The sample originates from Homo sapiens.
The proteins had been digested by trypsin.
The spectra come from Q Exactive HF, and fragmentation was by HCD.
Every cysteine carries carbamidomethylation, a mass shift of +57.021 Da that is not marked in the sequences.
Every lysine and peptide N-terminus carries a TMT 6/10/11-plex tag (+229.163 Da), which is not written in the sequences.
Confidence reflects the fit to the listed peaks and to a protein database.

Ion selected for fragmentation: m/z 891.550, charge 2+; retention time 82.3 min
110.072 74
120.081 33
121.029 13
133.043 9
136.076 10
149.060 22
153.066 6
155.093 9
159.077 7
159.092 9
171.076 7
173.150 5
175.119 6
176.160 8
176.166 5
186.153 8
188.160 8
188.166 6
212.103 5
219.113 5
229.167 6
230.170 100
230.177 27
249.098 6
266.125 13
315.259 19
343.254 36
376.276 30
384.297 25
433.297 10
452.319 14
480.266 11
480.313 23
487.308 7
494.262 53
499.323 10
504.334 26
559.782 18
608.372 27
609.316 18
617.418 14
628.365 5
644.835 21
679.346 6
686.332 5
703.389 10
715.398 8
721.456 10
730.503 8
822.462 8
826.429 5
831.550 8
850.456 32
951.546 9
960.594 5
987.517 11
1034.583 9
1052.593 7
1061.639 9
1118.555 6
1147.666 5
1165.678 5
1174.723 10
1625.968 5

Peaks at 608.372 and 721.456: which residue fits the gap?
They sit 113.084 apart, and that matches leucine or isoleucine (L/I) (residue mass 113.084).

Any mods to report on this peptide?
No, none.

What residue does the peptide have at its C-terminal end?
K, that is, lysine.

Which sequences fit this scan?
LHQLTETLIQK (confidence 99%)

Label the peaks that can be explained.
110.072 = imm. H, 230.170 = cleaved tag, 315.259 = a1, 343.254 = b1, 376.276 = y1, 452.319 = a2, 480.313 = b2, 487.308 = y2-NH3, 504.334 = y2, 608.372 = b3, 617.418 = y3, 721.456 = b4, 730.503 = y4, 831.550 = y5, 951.546 = b6, 960.594 = y6, 1034.583 = b7-H2O, 1052.593 = b7, 1061.639 = y7, 1147.666 = b8-H2O, 1165.678 = b8, 1174.723 = y8

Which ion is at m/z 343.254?
Peak m/z 343.254 -> b1: the first residue (L), charge 1+.